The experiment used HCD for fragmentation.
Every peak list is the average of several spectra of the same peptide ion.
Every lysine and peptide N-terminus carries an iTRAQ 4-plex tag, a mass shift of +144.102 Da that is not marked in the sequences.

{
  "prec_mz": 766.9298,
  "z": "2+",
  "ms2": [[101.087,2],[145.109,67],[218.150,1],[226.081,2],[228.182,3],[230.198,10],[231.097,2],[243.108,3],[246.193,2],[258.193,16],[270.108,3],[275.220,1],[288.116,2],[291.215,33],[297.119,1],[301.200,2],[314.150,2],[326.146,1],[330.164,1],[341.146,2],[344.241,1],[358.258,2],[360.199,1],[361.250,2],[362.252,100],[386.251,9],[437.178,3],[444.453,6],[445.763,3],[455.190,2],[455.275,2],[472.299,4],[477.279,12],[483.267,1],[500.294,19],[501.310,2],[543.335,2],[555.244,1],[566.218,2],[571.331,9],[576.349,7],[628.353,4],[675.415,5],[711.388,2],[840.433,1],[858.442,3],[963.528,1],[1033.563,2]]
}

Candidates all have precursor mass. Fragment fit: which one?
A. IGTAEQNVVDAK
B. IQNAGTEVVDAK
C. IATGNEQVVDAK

Result: B, IQNAGTEVVDAK. b and y ions matched in the spectrum: 7 for A, 12 for B and 7 for C.

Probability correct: 0.99
Ions assigned: 291.215 y1+; 362.252 y2+; 477.279 y3+; 576.349 y4+; 675.415 y5+; 1033.563 y9+; 258.193 b1+; 386.251 b2+; 500.294 b3+; 571.331 b4+; 628.353 b5+; 858.442 b7+; 344.241 y2-H2O+; 483.267 b3-NH3+; 711.388 b6-H2O+; 840.433 b7-H2O+; 230.198 a1+; 358.258 a2+; 472.299 a3+; 543.335 a4+; 231.097 internal-TE; 243.108 internal-QN; 270.108 internal-GTE-H2O; 288.116 internal-GTE; 314.150 internal-QNA; 330.164 internal-TEV; 145.109 whole tag